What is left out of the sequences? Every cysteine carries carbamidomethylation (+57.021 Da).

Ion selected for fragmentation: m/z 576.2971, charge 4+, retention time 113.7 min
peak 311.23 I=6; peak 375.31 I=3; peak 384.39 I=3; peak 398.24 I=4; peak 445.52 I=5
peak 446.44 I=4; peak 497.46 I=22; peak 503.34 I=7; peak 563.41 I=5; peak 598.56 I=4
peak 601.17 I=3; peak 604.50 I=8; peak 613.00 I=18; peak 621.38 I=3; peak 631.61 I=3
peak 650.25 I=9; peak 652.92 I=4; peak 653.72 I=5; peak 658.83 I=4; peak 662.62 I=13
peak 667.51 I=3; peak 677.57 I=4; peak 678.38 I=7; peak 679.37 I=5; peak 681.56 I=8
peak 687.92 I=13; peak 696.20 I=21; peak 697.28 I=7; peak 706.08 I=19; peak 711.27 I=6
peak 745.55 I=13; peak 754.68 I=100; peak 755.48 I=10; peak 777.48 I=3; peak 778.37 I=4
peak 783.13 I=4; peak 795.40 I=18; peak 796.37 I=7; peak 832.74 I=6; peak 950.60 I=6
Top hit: EAQYFGVPSVVYTFHPHPVK
Confidence: 99%
Modified residues: none
Molecular formula: C111H156N26O28
Monoisotopic mass: 2301.1582 Da
Mass error: +0.5 ppm
Bonds covered: 6 of 19
Annotation: {"y10^2": 613.00, "y11^2": 662.62, "y12^2": 706.08, "y13^2": 754.68, "y15^2": 832.74, "b6": 696.20, "b7": 795.40, "y13-18^2": 745.55, "y13-18^3": 497.46, "b3-18": 311.23, "b6-18": 678.38, "b7-17": 778.37, "y16^3 or y10-17^2": 604.50, "b6 13C": 697.28, "b7 13C": 796.37}

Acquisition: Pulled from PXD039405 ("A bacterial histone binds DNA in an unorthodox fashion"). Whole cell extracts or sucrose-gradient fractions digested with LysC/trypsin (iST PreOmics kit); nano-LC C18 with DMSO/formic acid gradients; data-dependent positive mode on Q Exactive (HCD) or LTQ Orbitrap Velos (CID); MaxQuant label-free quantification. Recorded for this sample: organism: Bdellovibrio bacteriovorus; material: cells; extract: sucrose gradient top fraction (soluble cytosolic proteins); method: LTQ Orbitrap Velos, CID, 120 min stepped gradient. The proteins were cleaved with trypsin. Precursor fragmentation: CID. MS2 resolution: low (0.5 m/z tolerance).